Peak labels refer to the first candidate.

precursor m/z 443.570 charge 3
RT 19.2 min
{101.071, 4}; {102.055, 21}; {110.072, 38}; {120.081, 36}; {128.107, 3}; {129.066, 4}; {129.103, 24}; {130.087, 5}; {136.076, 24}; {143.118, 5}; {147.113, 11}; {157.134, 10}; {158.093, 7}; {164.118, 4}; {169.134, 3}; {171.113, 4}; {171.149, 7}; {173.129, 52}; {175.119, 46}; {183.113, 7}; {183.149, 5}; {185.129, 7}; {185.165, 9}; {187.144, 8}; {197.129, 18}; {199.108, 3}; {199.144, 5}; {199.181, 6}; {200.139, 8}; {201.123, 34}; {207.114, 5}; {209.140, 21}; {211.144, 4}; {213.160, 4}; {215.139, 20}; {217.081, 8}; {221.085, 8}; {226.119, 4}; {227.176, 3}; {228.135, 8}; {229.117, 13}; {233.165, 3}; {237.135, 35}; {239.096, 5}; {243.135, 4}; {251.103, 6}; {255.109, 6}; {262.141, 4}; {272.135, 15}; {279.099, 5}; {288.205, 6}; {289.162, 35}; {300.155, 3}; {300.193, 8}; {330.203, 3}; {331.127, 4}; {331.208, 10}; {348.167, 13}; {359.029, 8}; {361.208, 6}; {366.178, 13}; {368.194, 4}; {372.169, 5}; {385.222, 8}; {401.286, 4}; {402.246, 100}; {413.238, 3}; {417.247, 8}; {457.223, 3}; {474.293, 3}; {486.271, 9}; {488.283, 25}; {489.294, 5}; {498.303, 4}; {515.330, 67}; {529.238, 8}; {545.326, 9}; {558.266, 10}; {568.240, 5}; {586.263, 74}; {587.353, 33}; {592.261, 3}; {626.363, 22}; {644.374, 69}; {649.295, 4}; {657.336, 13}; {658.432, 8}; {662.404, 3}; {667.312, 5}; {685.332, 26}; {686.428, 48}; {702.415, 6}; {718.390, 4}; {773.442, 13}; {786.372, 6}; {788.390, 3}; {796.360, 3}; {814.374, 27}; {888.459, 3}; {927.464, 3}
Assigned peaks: y_1 +R = 175.119; y_2 +N = 289.162; y_3 +L = 402.246; y_4 +I = 515.330; y_5 +E = 644.374; b_2 +HV = 237.135; b_3 +E = 366.178; b_4 +Y = 529.238; b_5 +G = 586.263; b_6 +V = 685.332; b_7 +E = 814.374; b_8 +I = 927.464; y_1-NH3 = 158.093; y_2-NH3 = 272.135; y_3-NH3 = 385.222; y_4-NH3 = 498.303; y_5-H2O = 626.363; b_3-H2O = 348.167; b_7-H2O = 796.360; a_2 = 209.140; a_5 = 558.266; a_6 = 657.336; int IL-CO = 199.181; int LN-CO = 200.139; int VE-CO = 201.123; int EI-CO = 215.139; int IL = 227.176; int LN = 228.135; int VE = 229.117; int EI = 243.135; immonium E = 102.055; immonium H = 110.072; immonium Y = 136.076
Rank 1: HVEYGVEILNR (99%)
Mods: none | Formula: C59H93N17O18 | Bond coverage: 9 of 10 | Protein: 3'3'-cGAMP-specific phosphodiesterase 2 (VC_A0210, Q9KMV8) | Protein positions: 411-421 | Protein's organism: Vibrio cholerae | Measured neutral mass: 1327.688 Da | Residues the ladder does not order: H1-V2

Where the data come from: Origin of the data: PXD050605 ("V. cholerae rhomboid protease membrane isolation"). Sample origin: Vibrio cholerae O1 biovar El Tor str. N16961. The sample: strain: N16961; material: membrane fraction; fraction: gel band 10. The digestion used trypsin. The instrument in this experiment was Orbitrap Fusion Lumos.